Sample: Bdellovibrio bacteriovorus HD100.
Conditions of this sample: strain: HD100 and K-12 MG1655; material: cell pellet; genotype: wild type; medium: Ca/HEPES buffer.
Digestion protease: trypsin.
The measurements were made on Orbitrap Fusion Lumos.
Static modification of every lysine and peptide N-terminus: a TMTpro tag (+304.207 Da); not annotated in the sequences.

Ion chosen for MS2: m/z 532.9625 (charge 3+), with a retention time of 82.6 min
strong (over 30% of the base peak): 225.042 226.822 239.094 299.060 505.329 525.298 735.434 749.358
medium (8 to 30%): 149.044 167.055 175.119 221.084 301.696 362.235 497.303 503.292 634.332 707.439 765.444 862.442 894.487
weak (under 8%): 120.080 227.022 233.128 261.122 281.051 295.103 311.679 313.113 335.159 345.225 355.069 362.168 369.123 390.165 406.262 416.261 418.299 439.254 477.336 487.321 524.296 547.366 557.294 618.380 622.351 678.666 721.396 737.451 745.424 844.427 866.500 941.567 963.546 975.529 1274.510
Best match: GYPLLDMSAGLR
Confidence in the match: almost certain
Close rivals: none close
Mods: only the fixed ones
Matched intensity: 41%
Bond coverage: 10 of 11
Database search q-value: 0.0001
From protein: Hypothetical abductin-like protein (Bd0834, Q6MPL5)
Location: 257-268
Order not shown by the fragments: G10-L11
Explained peaks:
m/z 525.298: b2
m/z 749.358: y7
m/z 735.434: b4
m/z 503.292: y5
m/z 634.332: y6
m/z 862.442: y8
m/z 362.235: b1
m/z 497.303: a2
m/z 707.439: a4
m/z 175.119: y1
m/z 963.546: b6
m/z 416.261: y4
m/z 345.225: y3
m/z 439.254: internal-PLLD
m/z 975.529: y9
m/z 622.351: b3
m/z 844.427: y8-H2O